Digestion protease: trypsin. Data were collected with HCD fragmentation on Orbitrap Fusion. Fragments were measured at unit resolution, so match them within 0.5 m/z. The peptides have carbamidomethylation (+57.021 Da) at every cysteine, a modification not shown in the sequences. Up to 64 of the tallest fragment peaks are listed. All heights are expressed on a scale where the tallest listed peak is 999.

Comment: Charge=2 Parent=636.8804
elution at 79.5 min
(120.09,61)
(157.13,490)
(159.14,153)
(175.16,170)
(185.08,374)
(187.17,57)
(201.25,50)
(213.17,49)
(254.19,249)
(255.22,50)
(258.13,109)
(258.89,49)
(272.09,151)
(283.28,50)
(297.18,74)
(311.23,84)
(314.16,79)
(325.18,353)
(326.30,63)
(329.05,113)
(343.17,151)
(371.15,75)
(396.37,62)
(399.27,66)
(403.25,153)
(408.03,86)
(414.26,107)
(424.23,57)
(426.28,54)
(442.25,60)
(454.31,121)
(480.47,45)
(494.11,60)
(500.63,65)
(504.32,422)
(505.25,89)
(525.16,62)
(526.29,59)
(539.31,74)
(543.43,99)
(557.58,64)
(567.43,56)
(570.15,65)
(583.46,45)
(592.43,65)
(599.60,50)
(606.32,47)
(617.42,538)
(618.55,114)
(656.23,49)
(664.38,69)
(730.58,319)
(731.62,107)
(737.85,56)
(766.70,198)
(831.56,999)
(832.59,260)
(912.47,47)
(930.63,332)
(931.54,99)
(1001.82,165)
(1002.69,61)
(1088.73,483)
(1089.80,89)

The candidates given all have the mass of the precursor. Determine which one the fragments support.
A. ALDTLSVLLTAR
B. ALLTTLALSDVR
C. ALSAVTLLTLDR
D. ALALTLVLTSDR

ALSAVTLLTLDR, option C.

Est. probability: 99%
Marked peaks:
831.56 → y7
617.42 → y5
157.13 → a2 or y1-H2O
1088.73 → y10
504.32 → y4
185.08 → b2
325.18 → b4-H2O
930.63 → y8
730.58 → y6
832.59 → y7 isotope
254.19 → b3-H2O
175.16 → y1
1001.82 → y9
403.25 → y3
343.17 → b4
272.09 → b3 or y2-H2O
618.55 → y5 isotope
414.26 → a5
731.62 → y6 isotope
543.43 → b6
931.54 → y8 isotope
1089.80 → y10 isotope
505.25 → y4 isotope
1002.69 → y9 isotope
442.25 → b5
424.23 → b5-H2O